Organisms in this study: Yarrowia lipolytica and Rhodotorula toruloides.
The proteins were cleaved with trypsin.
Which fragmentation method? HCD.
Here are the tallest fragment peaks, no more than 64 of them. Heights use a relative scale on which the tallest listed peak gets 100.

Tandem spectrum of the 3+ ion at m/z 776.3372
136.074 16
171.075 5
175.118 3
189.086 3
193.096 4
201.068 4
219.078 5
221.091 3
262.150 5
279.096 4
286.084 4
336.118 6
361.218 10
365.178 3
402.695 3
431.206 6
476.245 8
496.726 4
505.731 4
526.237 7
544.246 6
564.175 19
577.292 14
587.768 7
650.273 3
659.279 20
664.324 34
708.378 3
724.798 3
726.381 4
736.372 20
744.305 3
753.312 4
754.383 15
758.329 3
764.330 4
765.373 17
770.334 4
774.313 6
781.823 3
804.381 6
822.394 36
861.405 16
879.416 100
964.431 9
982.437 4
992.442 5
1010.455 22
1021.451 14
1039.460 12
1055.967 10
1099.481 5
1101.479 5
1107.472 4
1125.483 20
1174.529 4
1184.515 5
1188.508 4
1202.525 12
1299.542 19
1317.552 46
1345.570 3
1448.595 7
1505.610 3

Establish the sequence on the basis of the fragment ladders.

Given a precursor m/z of 776.3372 and a charge of 3+, the neutral mass equals 2325.990 Da.

y ladder (C-terminus first), start = water + proton (19.018):
y1 175.118: +156.100 = R
y2 262.150: +87.032 = S
y3 361.218: +99.068 = V
y4 476.245: +115.027 = D
y5 577.292: +101.047 = T
y6 664.324: +87.032 = S
y7 765.373: +101.049 = T
y8 822.394: +57.021 = G
y9 879.416: +57.022 = G
y10 1010.455: +131.039 = M
y11 1125.483: +115.028 = D
y13 1345.570: +220.087 = possibly G + Y (order not shown)
Remainder from the last y ion to MH+: 981.43 = a gap that this step does not resolve

b series, N-terminal end first, starting from the mass of a proton (1.007):
b(n) 544.246: +543.239 = a gap that this step does not resolve
b(n) 754.383: +210.137 = possibly L/I + P (order not shown)
b(n) 982.437: +228.054 = C(+125.05)
b(n) 1039.460: +57.023 = G
b(n) 1202.525: +163.065 = Y
b(n) 1317.552: +115.027 = D
b(n) 1448.595: +131.043 = M
b(n) 1505.610: +57.015 = G

What the steps support is {543.239}{210.137}C[Nethylmaleimide]GYDMGGTSTDVSR; they leave the rest open.

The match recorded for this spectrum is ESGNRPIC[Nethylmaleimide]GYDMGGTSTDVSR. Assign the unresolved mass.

543.239: ESGNR, 543.240 by calculation
210.137: PI, 210.137 by calculation
Whole peptide: calculated 2325.995 Da, measured 2325.990.

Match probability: 99%
Peak assignments:
| m/z | ion |
|---|---|
| 175.12 | y1 |
| 262.15 | y2 |
| 361.22 | y3 |
| 476.25 | y4 |
| 577.29 | y5 |
| 664.32 | y6 |
| 765.37 | y7 |
| 822.39 | y8 |
| 879.42 | y9 |
| 1010.46 | y10 |
| 505.73 | y10^2 |
| 1125.48 | y11 |
| 1345.57 | y13 |
| 1055.97 | y19^2 |
| 1099.48 | y20^2 |
| 544.25 | b5 |
| 754.38 | b7 |
| 982.44 | b8 |
| 1039.46 | b9 |
| 1202.53 | b10 |
| 1317.55 | b11 |
| 659.28 | b11^2 |
| 1448.60 | b12 |
| 724.80 | b12^2 |
| 1505.61 | b13 |
| 753.31 | b13^2 |
| 781.82 | b14^2 |
| 804.38 | y8-H2O |
| 402.70 | y8-H2O^2 |
| 861.41 | y9-H2O |
| 431.21 | y9-H2O^2 |
| 992.44 | y10-H2O |
| 496.73 | y10-H2O^2 |
| 1107.47 | y11-H2O |
| 526.24 | b5-H2O |
| 736.37 | b7-H2O |
| 964.43 | b8-H2O |
| 1021.45 | b9-H2O |
| 1184.52 | b10-H2O |
| 1299.54 | b11-H2O |
| 650.27 | b11-H2O^2 |
| 744.31 | b13-H2O^2 |
| 189.09 | a2 |
| 1174.53 | a10 |
| 770.33 | precursor-H2O^3 |
| 193.10 | int GY-CO |
| 221.09 | int GY |
| 279.10 | int YD |
| 286.08 | int C[Nethylmaleimide]G |
| 336.12 | int GYD |
| 564.18 | int C[Nethylmaleimide]GYD |
| 774.31 | int PIC[Nethylmaleimide]GYD |
| 136.07 | immonium Y |